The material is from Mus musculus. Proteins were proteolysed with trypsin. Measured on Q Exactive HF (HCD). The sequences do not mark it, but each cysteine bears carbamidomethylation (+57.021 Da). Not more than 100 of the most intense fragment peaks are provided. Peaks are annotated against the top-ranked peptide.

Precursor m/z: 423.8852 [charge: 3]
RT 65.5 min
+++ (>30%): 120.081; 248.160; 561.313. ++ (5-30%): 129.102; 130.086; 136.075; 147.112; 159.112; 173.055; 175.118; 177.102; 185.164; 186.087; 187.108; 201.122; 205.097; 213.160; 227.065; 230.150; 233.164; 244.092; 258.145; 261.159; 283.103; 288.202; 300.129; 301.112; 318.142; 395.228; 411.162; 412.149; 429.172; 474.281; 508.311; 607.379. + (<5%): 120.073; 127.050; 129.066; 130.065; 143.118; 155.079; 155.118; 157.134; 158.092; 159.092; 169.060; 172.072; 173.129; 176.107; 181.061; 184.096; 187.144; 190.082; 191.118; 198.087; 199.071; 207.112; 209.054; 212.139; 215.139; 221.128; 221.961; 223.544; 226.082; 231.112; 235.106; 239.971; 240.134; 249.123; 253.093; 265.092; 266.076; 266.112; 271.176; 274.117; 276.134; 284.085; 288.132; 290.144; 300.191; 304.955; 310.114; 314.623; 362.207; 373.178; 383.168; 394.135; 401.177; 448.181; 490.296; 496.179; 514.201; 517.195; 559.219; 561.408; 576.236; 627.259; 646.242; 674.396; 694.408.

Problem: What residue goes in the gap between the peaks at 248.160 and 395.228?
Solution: The gap is 147.068, which matches phenylalanine (F), residue mass 147.068.

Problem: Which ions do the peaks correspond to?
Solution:
147.11 y_1
248.16 y_2
395.23 y_3
508.31 y_4
607.38 y_5
694.41 y_6
244.09 b_2
301.11 b_3
429.17 b_4
576.24 b_5
129.10 y_1-18
130.09 y_1-17
230.15 y_2-18
490.30 y_4-18
226.08 b_2-18
227.07 b_2-17
283.10 b_3-18
284.09 b_3-17
411.16 b_4-18
412.15 b_4-17
646.24 b_6-17
401.18 a_4
158.09 int(GQ-28)
159.11 int(SV-28)
173.06 int(DG)
185.16 int(VL-28)
186.09 int(GQ)
187.11 int(SV)
207.11 int(FS-28)
213.16 int(VL)
221.13 int(FT-28)
231.11 int(FT-18)
233.16 int(LF-28)
235.11 int(FS)
249.12 int(FT)
261.16 int(LF)
276.13 int(QF)
300.19 int(SVL)
362.21 int(LFT)
448.18 int(DGQF)
120.08 immonium F

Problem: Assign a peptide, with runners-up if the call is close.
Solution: QDGQFSVLFTK (almost certain)